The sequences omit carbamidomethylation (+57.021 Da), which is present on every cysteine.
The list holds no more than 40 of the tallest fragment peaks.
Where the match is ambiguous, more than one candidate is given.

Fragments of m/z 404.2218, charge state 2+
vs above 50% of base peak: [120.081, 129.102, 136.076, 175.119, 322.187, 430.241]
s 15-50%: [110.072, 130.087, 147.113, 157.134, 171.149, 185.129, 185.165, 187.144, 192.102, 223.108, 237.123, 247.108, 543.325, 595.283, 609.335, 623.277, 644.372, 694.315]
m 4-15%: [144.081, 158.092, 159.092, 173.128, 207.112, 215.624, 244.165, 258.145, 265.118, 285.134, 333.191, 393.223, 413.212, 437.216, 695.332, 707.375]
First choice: YTLPTGR
Conf.: 99%
Calculated monoisotopic mass: 806.4287 Da
Mass error: +0.5 ppm
Explained intensity: 38%
Cleavages seen: 5 of 6
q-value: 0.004
Cleavage: one end was not made by the enzyme
Matched peaks: 136.076 (imm(Y)) | 430.241 (y4) | 175.119 (y1) | 543.325 (y5) | 247.108 (b2-H2O) | 237.123 (a2) | 644.372 (y6) | 265.118 (b2) | 215.624 (y4++) | 207.112 (y4-NH3++) | 333.191 (y3) | 158.092 (y1-NH3) | 413.212 (y4-NH3)

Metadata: Material from Dreissena rostriformis bugensis was analysed. Sample conditions: material: digestive gland. The protease here was trypsin. Analysis was carried out on Q Exactive HF-X.